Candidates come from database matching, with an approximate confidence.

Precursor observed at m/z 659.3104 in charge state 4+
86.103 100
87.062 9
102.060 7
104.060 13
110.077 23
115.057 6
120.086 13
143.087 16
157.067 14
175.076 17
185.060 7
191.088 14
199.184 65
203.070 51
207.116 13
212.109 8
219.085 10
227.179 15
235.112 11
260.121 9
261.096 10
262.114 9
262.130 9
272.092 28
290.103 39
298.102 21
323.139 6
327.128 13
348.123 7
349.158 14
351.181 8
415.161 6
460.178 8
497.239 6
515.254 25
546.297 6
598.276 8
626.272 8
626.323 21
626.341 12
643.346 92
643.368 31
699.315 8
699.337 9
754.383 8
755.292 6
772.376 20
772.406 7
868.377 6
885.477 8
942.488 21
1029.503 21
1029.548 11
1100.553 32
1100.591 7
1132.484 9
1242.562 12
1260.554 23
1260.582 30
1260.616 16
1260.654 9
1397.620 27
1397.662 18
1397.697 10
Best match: LLSDSMESFNIHC[Carbamidomethyl]ASGIEPNREK (confidence 90%)
Modified residues: carbamidomethylation on C13
Calculated mass: 2633.2214 Da
Precursor error: -3.4 ppm
Intensity explained: 40%
Backbone bonds with an ion: 10 of 22
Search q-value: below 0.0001
From protein: Fumarate hydratase class II (fumC, O25883)
Order taken from the database: S3-I11, N20-K23
Ion assignments: 643.346 [y5] | 199.184 [a2] | 290.103 [int. SDS] | 1100.553 [y10] | 272.092 [int. SDS-H2O] | 515.254 [y9^2] | 626.323 [y5-NH3] | 942.488 [y8] | 1397.662 [y12] | 1260.616 [y11] | 227.179 [b2] | 1242.562 [y11-H2O] | 1029.548 [y9] | 699.337 [y12^2] | 754.383 [y6-H2O] | 885.477 [y7] | 772.406 [y6] | 348.123 [int. SME] | 497.239 [int. EPNR] | 546.297 [y4]

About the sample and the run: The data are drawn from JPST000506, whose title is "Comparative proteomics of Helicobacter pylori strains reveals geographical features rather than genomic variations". Recorded for this sample: organism: Helicobacter pylori. enzyme=trypsin.